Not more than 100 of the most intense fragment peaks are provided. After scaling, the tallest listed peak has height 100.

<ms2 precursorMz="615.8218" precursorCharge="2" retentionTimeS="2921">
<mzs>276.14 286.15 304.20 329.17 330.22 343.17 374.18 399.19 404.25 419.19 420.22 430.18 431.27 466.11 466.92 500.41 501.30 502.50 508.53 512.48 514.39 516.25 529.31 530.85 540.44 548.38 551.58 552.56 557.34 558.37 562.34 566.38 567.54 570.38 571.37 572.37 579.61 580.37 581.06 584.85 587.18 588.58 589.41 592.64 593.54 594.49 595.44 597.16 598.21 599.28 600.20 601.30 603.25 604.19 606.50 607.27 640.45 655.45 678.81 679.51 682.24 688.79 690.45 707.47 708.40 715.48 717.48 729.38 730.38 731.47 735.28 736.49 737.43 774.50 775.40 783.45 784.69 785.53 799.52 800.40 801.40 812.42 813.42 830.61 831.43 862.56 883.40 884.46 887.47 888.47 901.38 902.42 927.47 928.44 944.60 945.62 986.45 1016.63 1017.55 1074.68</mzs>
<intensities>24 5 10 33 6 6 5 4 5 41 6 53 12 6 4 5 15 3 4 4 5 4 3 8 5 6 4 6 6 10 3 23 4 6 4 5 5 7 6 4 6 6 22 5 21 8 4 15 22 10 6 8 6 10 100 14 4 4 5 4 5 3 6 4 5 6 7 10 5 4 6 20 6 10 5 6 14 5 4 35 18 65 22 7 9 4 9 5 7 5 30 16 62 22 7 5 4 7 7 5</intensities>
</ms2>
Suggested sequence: [Carbamidomethyl]-VFDPVPDGVTK, 65%
Marked peaks: a2+ at 276.14, b2-H2O+ at 286.15, b2+ at 304.20, y3-H2O+ at 329.17, y4+ at 404.25, b3+ at 419.19, b3+ iso1 at 420.22, y5-H2O+ at 501.30, b4+ at 516.25, b5-H2O+ at 597.16, precursor-H2O++ at 606.50, y7+ at 715.48, y8+ at 812.42, y8+ iso1 at 813.42, y9+ at 927.47, y9+ iso1 at 928.44

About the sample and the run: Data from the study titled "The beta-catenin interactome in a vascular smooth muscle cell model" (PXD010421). Species of origin: Rattus norvegicus. Enzyme used for proteolysis: trypsin. Instrument: LTQ Orbitrap Elite, CID. Fragment m/z values are accurate only to about 0.5.